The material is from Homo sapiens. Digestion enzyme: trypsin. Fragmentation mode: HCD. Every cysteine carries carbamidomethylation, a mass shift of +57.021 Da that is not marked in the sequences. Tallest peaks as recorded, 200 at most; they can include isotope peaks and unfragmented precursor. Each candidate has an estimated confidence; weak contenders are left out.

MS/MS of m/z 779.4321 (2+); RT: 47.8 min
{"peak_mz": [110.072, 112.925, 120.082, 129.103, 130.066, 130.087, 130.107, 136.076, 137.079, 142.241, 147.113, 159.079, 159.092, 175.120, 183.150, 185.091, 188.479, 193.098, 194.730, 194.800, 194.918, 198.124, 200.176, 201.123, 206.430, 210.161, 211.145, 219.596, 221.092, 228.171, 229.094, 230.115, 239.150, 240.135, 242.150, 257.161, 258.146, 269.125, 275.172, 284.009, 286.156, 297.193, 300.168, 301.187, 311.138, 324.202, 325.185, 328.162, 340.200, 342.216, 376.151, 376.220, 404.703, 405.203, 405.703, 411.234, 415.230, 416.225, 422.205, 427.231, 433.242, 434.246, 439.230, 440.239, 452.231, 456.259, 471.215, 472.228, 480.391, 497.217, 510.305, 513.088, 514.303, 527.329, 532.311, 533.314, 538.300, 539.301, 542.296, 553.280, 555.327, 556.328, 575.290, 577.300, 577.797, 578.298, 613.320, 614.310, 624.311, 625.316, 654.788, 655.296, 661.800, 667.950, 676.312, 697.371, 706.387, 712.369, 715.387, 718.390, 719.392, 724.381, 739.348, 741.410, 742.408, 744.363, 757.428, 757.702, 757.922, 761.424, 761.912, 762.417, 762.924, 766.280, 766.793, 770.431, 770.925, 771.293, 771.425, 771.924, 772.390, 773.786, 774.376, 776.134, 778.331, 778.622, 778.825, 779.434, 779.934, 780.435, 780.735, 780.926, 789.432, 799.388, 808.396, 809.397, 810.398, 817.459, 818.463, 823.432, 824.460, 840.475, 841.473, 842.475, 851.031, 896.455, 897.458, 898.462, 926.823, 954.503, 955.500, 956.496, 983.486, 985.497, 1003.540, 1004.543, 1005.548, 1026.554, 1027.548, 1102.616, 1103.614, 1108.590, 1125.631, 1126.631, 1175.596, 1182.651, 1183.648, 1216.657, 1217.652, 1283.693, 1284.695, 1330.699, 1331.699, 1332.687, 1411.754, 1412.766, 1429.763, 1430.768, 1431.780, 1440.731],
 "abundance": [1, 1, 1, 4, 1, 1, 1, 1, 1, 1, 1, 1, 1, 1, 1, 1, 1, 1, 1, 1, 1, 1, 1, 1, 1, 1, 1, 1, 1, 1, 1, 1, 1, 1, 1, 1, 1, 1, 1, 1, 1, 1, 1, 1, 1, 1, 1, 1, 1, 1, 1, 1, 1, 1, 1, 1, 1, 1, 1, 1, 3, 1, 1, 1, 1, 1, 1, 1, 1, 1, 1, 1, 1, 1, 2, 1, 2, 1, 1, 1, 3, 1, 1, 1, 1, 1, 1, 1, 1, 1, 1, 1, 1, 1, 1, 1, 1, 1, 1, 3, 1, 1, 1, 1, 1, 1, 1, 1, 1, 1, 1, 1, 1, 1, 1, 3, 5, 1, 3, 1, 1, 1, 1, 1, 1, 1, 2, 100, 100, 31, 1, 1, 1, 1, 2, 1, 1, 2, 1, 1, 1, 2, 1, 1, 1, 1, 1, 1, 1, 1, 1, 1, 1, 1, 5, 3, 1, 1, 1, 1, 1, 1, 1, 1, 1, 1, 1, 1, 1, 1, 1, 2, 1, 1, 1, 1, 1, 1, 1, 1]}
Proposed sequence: KVNNVWVWVGTQK (99%)
PTMs: none; Formula: C73H112N20O18; Error: +2.1 ppm; Backbone bonds with an ion: 12 of 12; From protein: E-selectin (SELE, P16581); Organism: Homo sapiens; Order not shown by the fragments: none
Ions assigned:
779.434,prec^2+
779.934,prec^2+ iso1
780.435,prec^2+ iso2
770.925,prec-NH3^2+
1003.540,y8
129.103,y1-H2O
433.242,y4
718.390,y6
1004.543,y8 iso1
770.431,prec-H2O^2+
771.425,prec-NH3^2+ iso1
555.327,b5
1330.699,y11
817.459,y7
840.475,b7
538.300,b5-NH3
532.311,y5
439.230,b4-NH3
1125.631,b9
1331.699,y11 iso1
719.392,y6 iso1
1126.631,b9 iso1
1026.554,b8
147.113,y1
741.410,b6
841.473,b7 iso1
771.924,prec-NH3^2+ iso2
1429.763,y12
1102.616,y9
376.220,y3
818.463,y7 iso1
328.162,internal-VNN
275.172,y2
527.329,a5
1430.768,y12 iso1
1027.548,b8 iso1
228.171,b2
1216.657,y10
415.230,y4-H2O
556.328,b5 iso1
258.146,y2-NH3
1103.614,y9 iso1
1005.548,y8 iso2
130.087,y1-NH3
724.381,b6-NH3
1217.652,y10 iso1
742.408,b6 iso1
257.161,y2-H2O
159.092,imm W
1182.651,b10
533.314,y5 iso1
342.216,b3
1283.693,b11
434.246,y4 iso1
1183.648,b10 iso1
1431.780,y12 iso2
456.259,b4
1412.766,b12 iso1
229.094,internal-NN
325.185,b3-NH3
1411.754,b12
706.387,b12^2+
1284.695,b11 iso1
427.231,internal-VNNV
539.301,b5-NH3 iso1
324.202,b3-H2O
697.371,b12-H2O^2+
842.475,b7 iso2
210.161,b2-H2O
514.303,y5-H2O
1108.590,b9-NH3
715.387,y12^2+
286.156,internal-VW
230.115,internal-TQ
211.145,b2-NH3
200.176,a2
130.107,y1-H2O iso1